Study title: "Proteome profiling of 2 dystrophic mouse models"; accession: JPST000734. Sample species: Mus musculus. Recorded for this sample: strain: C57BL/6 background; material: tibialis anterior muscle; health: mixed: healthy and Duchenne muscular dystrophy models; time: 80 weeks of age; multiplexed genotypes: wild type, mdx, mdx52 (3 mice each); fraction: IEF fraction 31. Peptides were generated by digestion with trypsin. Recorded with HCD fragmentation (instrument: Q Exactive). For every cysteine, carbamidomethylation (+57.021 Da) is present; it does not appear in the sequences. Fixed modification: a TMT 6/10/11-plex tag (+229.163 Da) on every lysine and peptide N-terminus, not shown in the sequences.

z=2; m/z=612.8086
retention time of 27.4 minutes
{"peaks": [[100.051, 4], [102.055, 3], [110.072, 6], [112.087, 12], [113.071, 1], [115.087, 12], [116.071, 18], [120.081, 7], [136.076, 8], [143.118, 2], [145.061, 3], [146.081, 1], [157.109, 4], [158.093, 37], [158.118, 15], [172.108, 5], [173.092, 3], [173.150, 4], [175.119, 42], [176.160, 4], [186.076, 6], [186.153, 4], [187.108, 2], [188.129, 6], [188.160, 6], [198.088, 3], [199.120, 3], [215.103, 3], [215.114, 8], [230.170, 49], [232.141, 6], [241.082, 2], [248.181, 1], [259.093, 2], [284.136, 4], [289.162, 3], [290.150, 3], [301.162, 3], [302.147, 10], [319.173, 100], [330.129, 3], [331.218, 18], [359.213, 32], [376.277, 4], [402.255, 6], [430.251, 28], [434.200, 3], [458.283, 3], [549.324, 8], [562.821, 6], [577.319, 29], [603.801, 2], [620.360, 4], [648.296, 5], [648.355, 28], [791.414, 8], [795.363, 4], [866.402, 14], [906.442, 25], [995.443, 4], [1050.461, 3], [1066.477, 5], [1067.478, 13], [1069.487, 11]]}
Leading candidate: EAFAE[+14.0157]DSGR
Estimated confidence: 90%
Mods: methylation on E5 | Calculated mass: 1223.5985 Da | Share of listed intensity explained: 75% | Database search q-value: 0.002 | From protein: Titin (Ttn, A2ASS6) | Order not shown by the fragments: none
Ion assignments: 102.055 Imm-E; 112.087 Imm-R-NH3; 120.081 Imm-F; 145.061 int(SG); 157.109 y(1)-H2O; 158.093 y(1)-NH3; 175.119 y(1); 187.108 int(AE[+14.0157]-CO); 215.103 int(AE[+14.0157]); 215.114 y(2)-NH3; 230.170 whole tag; 232.141 y(2); 241.082 int(E[+14.0157]D-H2O); 259.093 int(E[+14.0157]D); 290.150 int(AFA); 301.162 y(3)-H2O; 302.147 y(3)-NH3; 319.173 y(3); 330.129 int(AE[+14.0157]D); 331.218 a(1); 359.213 b(1); 402.255 a(2); 430.251 b(2); 434.200 y(4); 549.324 a(3); 577.319 b(3); 603.801 precursor-H2O^2+; 620.360 a(4); 648.296 y(6); 648.355 b(4); 791.414 b(5); 795.363 y(7); 866.402 y(8); 906.442 b(6)